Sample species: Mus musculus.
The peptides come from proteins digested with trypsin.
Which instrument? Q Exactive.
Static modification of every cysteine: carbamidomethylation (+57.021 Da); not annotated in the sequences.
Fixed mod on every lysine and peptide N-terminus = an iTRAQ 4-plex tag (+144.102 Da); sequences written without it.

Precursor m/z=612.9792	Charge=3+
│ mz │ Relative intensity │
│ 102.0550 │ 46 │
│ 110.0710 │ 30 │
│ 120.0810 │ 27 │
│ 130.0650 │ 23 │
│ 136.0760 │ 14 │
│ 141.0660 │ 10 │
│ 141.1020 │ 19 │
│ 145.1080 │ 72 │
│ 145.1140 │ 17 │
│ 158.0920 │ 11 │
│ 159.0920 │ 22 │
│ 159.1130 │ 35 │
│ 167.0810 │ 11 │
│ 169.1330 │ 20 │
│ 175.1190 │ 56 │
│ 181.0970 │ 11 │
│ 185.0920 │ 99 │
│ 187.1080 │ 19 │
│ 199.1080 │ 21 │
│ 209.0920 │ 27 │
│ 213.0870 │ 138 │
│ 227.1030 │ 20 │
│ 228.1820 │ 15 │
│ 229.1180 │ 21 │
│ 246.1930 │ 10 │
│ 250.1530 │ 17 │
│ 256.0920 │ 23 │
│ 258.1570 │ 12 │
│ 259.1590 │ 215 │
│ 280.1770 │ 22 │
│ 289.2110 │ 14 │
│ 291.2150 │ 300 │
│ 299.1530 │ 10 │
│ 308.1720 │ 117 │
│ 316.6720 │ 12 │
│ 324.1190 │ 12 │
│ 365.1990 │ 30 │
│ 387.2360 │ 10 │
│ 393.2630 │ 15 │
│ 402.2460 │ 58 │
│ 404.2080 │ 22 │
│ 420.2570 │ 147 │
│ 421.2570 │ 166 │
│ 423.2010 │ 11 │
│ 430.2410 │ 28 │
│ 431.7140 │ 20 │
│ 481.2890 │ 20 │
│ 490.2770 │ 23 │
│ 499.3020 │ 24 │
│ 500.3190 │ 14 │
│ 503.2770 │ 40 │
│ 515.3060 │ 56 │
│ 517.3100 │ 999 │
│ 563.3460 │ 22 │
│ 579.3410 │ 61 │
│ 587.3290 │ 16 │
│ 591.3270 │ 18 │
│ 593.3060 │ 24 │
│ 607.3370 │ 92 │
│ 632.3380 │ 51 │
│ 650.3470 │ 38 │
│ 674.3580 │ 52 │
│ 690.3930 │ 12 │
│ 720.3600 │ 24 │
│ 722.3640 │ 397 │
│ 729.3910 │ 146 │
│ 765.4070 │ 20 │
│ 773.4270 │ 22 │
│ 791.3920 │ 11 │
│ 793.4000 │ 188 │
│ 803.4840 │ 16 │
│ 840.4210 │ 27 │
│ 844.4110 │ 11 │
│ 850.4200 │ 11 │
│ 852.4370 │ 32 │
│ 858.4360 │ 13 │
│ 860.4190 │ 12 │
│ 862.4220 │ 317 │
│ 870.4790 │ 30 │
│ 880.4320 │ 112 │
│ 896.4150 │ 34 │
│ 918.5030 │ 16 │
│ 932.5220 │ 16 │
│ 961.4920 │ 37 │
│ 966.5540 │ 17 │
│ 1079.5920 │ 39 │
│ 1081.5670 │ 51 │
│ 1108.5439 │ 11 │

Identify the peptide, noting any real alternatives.
1) YLWDASVEPDPEK (99%)

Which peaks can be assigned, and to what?
ion	m/z
Imm-E	102.06
Imm-Y	136.08
whole tag	145.11
Imm-W	159.09
int(SV-28)	159.11
int(PD-28)	185.09
int(SV)	187.11
int(EP-28)	199.11
int(EP-18)	209.09
int(PD)	213.09
int(EP)	227.10
int(VE)	229.12
y3-18^2+	250.15
y3^2+	259.16
a1	280.18
y1	291.22
b1	308.17
y4^2+	316.67
y5^2+	365.20
a2	393.26
y2-18	402.25
y2	420.26
b2	421.26
y3-18	499.30
y3	517.31
a3	579.34
b3	607.34
y4	632.34
b4	722.36
y5	729.39
a5	765.41
b5	793.40
y6-18	840.42
a6	852.44
y6	858.44
b6-18	862.42
b6	880.43
b7-18	961.49
b8	1108.54

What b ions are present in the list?
b1, b2, b3, b4, b5, b6 and b8.

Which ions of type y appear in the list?
y1, y2, y3, y4, y5 and y6.

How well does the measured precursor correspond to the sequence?
Using the theoretical m/z of 612.9801, one obtains an error of -1.5 ppm.

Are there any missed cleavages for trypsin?
No, none.